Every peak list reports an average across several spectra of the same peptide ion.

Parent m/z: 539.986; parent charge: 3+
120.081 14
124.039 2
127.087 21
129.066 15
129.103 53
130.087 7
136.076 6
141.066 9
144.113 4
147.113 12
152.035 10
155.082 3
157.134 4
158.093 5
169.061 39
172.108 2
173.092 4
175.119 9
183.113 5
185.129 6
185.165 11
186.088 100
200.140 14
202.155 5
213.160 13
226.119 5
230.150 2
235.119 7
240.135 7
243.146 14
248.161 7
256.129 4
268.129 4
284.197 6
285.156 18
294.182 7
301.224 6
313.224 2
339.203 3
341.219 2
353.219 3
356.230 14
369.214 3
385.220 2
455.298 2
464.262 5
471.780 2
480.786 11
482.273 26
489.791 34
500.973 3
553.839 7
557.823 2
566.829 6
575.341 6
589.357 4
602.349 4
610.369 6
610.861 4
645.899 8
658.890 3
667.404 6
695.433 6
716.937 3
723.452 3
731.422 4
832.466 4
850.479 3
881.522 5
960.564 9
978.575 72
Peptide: GQVLAK[+43.0058]PGTIKPHTK [confident]
Modifications: carbamylation on K6; Share of listed intensity explained: 76%; Cleavages seen: 12 of 14
Labelled peaks:
127.087,int(PG-CO)
129.103,y1-H2O
130.087,y1-NH3
147.113,y1
155.082,int(PG)
157.134,int(LA-CO)
158.093,a2
169.061,b2-NH3
185.129,int(LA)
185.165,int(VL-CO)
186.088,b2
213.160,int(VL)
230.150,y2-H2O
235.119,int(PH)
243.146,int(AK[+43.0058])
248.161,y2
256.129,int(PGT)
268.129,b3-NH3
284.197,int(VLA)
285.156,b3
341.219,int(QVL)
356.230,int(LAK[+43.0058])
369.214,int(PGTI)
385.220,y3
455.298,int(VLAK[+43.0058])
464.262,y4-H2O
480.786,y9-H2O^2
482.273,y4
489.791,y9^2
566.829,y10-NH3^2
575.341,y10^2
602.349,y11-NH3^2
610.369,y5
610.861,y11^2
658.890,y12-NH3^2
667.404,y12^2
716.937,y13^2
723.452,y6
881.522,y8
960.564,y9-H2O
978.575,y9

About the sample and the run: Biological source: Escherichia coli. Acquired with HCD fragmentation.